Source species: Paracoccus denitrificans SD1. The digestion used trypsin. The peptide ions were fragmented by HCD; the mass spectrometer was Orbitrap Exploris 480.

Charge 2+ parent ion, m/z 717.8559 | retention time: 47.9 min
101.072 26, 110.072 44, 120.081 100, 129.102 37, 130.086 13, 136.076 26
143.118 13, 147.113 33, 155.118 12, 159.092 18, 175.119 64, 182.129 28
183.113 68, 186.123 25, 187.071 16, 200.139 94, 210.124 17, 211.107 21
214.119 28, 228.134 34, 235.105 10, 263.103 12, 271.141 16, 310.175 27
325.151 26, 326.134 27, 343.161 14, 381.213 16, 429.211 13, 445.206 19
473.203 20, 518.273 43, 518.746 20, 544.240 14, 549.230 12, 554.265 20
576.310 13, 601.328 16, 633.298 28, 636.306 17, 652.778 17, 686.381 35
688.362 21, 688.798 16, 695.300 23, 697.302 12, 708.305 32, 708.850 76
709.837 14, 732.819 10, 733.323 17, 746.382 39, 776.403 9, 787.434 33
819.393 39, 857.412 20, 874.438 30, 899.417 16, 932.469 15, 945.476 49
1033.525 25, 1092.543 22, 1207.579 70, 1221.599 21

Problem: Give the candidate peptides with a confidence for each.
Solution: QVDFAQLDHAYK
Confidence: 99%

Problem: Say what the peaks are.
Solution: 147.11 = y_1; 310.18 = y_2; 381.21 = y_3; 518.27 = y_4; 633.30 = y_5; 746.38 = y_6; 874.44 = y_7; 945.48 = y_8; 1092.54 = y_9; 1207.58 = y_10; 228.13 = b_2; 343.16 = b_3; 129.10 = y_1-18; 130.09 = y_1-17; 857.41 = y_7-17; 429.21 = y_7-17(2+); 210.12 = b_2-18; 211.11 = b_2-17; 325.15 = b_3-18; 326.13 = b_3-17; 473.20 = b_4-17; 544.24 = b_5-17; 899.42 = b_8-18; 518.75 = b_9-18(2+); 554.27 = b_10-18(2+); 101.07 = a_1; 200.14 = a_2; 708.85 = precursor-18(2+); 235.11 = int. AY; 263.10 = int. DF; 110.07 = immonium H; 120.08 = immonium F; 136.08 = immonium Y

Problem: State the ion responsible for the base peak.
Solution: The ion immonium F accounts for m/z 120.081: the immonium ion of phenylalanine.

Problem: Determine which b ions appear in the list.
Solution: b2 and b3.